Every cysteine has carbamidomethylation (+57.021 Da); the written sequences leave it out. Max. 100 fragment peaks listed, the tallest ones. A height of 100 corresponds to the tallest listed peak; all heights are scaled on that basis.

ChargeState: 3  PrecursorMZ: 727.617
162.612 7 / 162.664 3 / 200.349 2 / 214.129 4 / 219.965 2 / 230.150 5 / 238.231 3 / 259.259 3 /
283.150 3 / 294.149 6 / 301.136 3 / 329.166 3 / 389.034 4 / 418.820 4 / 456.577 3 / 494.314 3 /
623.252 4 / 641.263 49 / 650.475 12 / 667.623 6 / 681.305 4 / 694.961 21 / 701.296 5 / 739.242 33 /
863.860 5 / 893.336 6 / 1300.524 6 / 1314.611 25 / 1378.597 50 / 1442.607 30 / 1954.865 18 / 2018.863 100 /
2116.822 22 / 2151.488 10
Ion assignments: 1378.597 -> y11-CH4SO | 641.263 -> b6-H3PO4 | 739.242 -> b6 | 1442.607 -> y11 | 694.961 -> precursor-H3PO4^3 | 294.149 -> y2 | 230.150 -> y2-CH4SO | 214.129 -> b2 | 283.150 -> b3-H3PO4
ID: RGS[+79.9663]QDDPFNM[+15.9949]DRDQEM[+15.9949]K
Assignment confidence: 0.90
PTMs: phosphorylation on S3, oxidation on M10 and oxidation on M16
Molecular formula: C82H130N27O37PS2
Share of listed intensity explained: 43%
Backbone bonds with an ion: 3 of 16
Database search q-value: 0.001
Protein match: Transmembrane protein 163-like (LOC113108571, A0A6P6Q1V4)
Position in protein: 43-59
Neutral mass: 2179.829 Da
Stretches of unproven order: R1-G2, S3-D6, P7-E15, M16-K17

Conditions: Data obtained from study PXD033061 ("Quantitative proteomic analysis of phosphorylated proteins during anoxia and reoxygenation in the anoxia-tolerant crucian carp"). The sample was prepared from Carassius carassius. Recorded for this sample: material: brain; extract: phosphopeptides (TiO2 enrichment). The protease used was trypsin. The mass spectrometer used for acquisition was Q Exactive.